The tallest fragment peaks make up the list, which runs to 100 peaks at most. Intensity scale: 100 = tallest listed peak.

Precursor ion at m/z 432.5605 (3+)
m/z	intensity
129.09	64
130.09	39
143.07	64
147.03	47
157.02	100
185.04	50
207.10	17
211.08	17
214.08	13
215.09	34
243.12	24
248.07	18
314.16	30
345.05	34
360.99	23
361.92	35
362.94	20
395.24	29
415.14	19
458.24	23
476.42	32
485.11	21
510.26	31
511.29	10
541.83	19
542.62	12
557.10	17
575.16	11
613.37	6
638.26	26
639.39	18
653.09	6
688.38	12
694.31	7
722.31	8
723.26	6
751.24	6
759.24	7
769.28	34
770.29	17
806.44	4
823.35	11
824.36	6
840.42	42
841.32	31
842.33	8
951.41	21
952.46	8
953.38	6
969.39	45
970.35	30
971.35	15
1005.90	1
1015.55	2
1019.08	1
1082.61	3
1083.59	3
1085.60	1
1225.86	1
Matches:
- AAALEAMKDFTK [very high]
Modifications: none | Calculated monoisotopic mass: 1294.6591 Da | Precursor error: +0.4 ppm | Share of listed intensity explained: 49% | Bonds covered: 10 of 11 | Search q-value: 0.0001 | Neutral mass: 1294.660 Da
Fragment annotation: 129.09: y1-H2O; 143.07: b2; 147.03: y1; 214.08: b3; 248.07: y2; 361.92: y9^3; 395.24: y3; 485.11: y8^2; 510.26: y4; 511.29: y4 isotope; 541.83: y9^2; 575.16: b11^2; 638.26: y5; 751.24: y6-H2O; 769.28: y6; 770.29: y6 isotope; 823.35: y7-NH3; 824.36: y7-NH3 isotope; 840.42: y7; 951.41: y8-H2O; 952.46: y8-H2O isotope; 969.39: y8; 970.35: y8 isotope; 1082.61: y9

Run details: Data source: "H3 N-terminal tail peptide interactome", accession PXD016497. The sample is from Xenopus laevis. Sample details: material: egg extract; extract: biotinylated H3.3 N-terminal tail peptide pull-down, streptavidin beads. Proteolytic enzyme: trypsin. Which instrument and fragmentation? Orbitrap Fusion and HCD. Fragments were measured at unit resolution, so match them within 0.5 m/z.